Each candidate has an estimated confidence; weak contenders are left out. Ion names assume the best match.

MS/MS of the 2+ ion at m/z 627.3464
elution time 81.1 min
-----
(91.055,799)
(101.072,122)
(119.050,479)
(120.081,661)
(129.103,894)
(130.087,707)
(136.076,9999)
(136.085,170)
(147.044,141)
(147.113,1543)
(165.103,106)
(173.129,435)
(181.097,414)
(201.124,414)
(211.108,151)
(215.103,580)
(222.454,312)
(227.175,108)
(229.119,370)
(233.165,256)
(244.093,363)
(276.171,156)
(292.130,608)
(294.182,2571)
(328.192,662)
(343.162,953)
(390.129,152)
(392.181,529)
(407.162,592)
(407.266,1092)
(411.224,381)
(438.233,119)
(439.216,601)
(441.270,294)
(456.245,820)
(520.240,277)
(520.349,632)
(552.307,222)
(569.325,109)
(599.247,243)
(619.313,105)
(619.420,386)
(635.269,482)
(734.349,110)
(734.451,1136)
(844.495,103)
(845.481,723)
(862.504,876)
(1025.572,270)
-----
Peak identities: imm(Y) = 136.076, y2 = 294.182, y1 = 147.113, y6 = 734.451, y3 = 407.266, internal QDV = 343.162, y1-H2O = 129.103, y7 = 862.504, internal QDVL = 456.245, y7-NH3 = 845.481, y1-NH3 = 130.087, imm(F) = 120.081, y4 = 520.349, internal YQ = 292.130, internal DV = 215.103, b3 = 392.181, b5 = 635.269, a2 = 201.124, y5 = 619.420, b2 = 229.119, internal QD = 244.093, internal DVLI = 441.270, b4 = 520.240, y8 = 1025.572, y2-H2O = 276.171, b2-H2O = 211.108, imm(Q) = 101.072, internal LI = 227.175, y7-H2O = 844.495
Possible identities:
  [Formyl]-SLYQDVLIFK - very likely
Monoisotopic mass: 1252.6703 Da; Backbone bonds with an ion: 8 of 9; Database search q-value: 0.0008; Source protein: PABS domain-containing protein (SMACR_06606, A0A8S8ZQ55); Protein positions: 39-48; Organism: Sordaria macrospora; Neutral mass: 1252.678 Da; Order taken from the database: S1-L2

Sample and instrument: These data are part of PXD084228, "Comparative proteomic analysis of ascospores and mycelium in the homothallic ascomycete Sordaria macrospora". Organism: Sordaria macrospora. Peptides were generated by digestion with trypsin. Measured on Q Exactive HF (HCD).